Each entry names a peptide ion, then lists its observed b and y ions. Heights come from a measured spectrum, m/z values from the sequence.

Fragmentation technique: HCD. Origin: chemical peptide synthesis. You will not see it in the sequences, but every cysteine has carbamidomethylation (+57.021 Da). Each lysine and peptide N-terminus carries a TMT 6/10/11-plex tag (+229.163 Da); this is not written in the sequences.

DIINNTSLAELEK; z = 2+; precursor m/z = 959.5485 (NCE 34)
345.1971=89 <b1+>
376.2757=100 <y1+>
458.2812=85 <b2+>
505.3183=32 <y2+>
571.3653=76 <b3+>
618.4024=49 <y3+>
685.4082=26 <b4+>
747.4450=30 <y4+>
799.4511=29 <b5+>
818.4821=40 <y5+>
900.4988=20 <b6+>
931.5662=18 <y6+>
987.5308=25 <b7+>
1018.5982=33 <y7+>
1100.6149=13 <b8+>
1119.6459=22 <y8+>
1171.6520=16 <b9+>
1233.6888=21 <y9+>
1300.6946=18 <b10+>
1347.7317=35 <y10+>
1460.8158=24 <y11+>
1542.8213=8 <b12+>

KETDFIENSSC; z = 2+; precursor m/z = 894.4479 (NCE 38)
179.0485=89 <y1+>
266.0805=51 <y2+>
353.1125=9 <y3+>
540.3105=100 <b5++>
587.4281=14 <b1+>
596.8525=46 <b6++>
661.3738=51 <b7++>
716.4707=9 <b2+>
718.3953=29 <b8++>
761.9113=6 <b9++>
932.5453=43 <b4+>
1079.6138=20 <b5+>
1192.6978=9 <b6+>
1321.7404=6 <b7+>

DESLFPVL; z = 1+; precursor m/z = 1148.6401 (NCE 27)
328.2231=3 <y3+>
345.1971=3 <b1+>
474.2397=6 <b2+>
475.2915=3 <y4+>
561.2718=9 <b3+>
674.3558=36 <b4+>
821.4243=100 <b5+>
918.4770=4 <b6+>
1017.5454=13 <b7+>

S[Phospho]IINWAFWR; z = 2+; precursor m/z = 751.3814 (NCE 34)
175.1190=100 <y1+>
361.1983=30 <y2+>
397.1686=66 <b1+>
508.2667=21 <y3+>
510.2526=4 <b2+>
579.3038=24 <y4+>
623.3367=21 <b3+>
737.3796=28 <b4+>
765.3831=25 <y5+>
879.4260=41 <y6+>
923.4589=12 <b5+>
992.5101=35 <y7+>
994.4960=21 <b6+>
1105.5941=34 <y8+>
1141.5645=9 <b7+>

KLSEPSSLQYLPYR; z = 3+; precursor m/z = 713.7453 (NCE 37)
175.1190=49 <y1+>
294.2177=24 <b1++>
338.1823=4 <y2+>
350.7597=22 <b2++>
394.2757=48 <b3++>
435.2350=54 <y3+>
458.7970=92 <b4++>
507.3234=26 <b5++>
548.3191=22 <y4+>
550.8394=35 <b6++>
587.4281=15 <b1+>
594.3555=69 <b7++>
612.3246=5 <y10++>
650.8975=42 <b8++>
700.5121=7 <b2+>
711.3824=39 <y5+>
714.9268=100 <b9++>
787.5442=9 <b3+>
796.4584=27 <b10++>
839.4410=36 <y6+>
853.0005=8 <b11++>
916.5868=25 <b4+>
952.5251=16 <y7+>
983.0585=12 <b13++>
1039.5571=20 <y8+>
1100.6716=2 <b6+>
1126.5891=22 <y9+>
1187.7036=5 <b7+>
1223.6418=79 <y10+>
1300.7877=5 <b8+>
1352.6844=8 <y11+>
1428.8462=3 <b9+>
1439.7166=14 <y12+>
1552.8005=12 <y13+>